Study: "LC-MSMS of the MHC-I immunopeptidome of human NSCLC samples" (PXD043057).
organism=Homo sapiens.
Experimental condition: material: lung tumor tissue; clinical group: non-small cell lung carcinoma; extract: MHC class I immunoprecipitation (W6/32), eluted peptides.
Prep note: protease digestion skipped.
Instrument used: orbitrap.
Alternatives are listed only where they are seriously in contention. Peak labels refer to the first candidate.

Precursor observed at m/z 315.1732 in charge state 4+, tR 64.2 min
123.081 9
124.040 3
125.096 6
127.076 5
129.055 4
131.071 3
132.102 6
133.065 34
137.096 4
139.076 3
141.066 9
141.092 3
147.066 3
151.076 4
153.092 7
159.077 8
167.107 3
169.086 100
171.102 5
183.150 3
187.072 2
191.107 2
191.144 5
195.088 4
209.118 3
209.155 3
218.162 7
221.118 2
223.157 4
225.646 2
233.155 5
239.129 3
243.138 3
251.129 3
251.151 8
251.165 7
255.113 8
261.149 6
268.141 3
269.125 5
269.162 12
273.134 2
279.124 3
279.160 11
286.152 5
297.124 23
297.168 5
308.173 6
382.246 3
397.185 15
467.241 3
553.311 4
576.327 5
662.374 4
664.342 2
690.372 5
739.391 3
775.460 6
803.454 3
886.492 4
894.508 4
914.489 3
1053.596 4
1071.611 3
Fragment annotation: 132.102 -> y1, 159.077 -> a2, 187.072 -> b2, 251.151 -> y2-H2O, 269.162 -> y2, 382.246 -> y3, 576.327 -> y5, 664.342 -> b6-H2O, 1053.596 -> y9-H2O, 1071.611 -> y9
Proposed peptide: GEERPIGHLHL 90%
PTMs: none
Theoretical neutral mass: 1256.6626 Da
Precursor mass error: +0.9 ppm
Explained intensity: 12%
Bond coverage: 5 of 10
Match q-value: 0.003
Protein's organism: Homo sapiens
Order not shown by the fragments: G1-E2, E3-I6, G7-H8